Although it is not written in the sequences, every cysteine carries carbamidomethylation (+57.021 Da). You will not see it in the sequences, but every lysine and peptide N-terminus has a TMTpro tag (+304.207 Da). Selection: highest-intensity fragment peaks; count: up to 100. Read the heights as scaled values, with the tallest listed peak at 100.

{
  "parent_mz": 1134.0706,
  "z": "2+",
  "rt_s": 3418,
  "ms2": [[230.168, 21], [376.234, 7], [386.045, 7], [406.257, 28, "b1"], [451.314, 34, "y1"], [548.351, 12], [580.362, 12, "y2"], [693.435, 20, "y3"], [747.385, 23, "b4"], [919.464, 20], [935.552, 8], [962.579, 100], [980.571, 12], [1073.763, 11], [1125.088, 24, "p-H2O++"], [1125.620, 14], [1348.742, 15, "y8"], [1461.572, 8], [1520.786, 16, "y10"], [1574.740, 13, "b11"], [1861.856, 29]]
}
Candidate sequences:
* TPEDGDYSYEIIEK	very likely, 90%
Mods: only the fixed ones
Protein match: Microtubule-associated protein 1B (MAP1B, P46821)
Location: 1932-1945
Taxon: Homo sapiens
Measured neutral mass: 2266.127 Da
Stretches of unproven order: P2-D4, G5-D6, Y7-I11

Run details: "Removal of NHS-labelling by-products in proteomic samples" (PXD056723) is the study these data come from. The study covers Homo sapiens and Bos taurus. The proteins underwent trypsin digestion. Precursors were fragmented using HCD; instrument: Orbitrap Ascend.